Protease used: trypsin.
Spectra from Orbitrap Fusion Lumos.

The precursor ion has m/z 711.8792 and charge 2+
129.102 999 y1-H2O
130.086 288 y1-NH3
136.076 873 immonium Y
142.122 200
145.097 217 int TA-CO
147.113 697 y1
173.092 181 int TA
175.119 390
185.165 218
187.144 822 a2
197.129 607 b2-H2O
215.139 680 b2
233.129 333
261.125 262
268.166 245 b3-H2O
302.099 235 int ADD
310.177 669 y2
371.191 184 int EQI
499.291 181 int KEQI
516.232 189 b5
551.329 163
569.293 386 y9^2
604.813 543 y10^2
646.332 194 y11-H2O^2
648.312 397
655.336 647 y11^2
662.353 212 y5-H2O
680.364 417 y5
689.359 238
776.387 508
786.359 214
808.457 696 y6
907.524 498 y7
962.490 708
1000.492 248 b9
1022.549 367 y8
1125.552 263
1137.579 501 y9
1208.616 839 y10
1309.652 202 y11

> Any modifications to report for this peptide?
None.

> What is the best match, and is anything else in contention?
- LTADDVKEQIYK, probability 0.99

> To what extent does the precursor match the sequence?
We calculate m/z 711.8774, so the error is +2.6 ppm.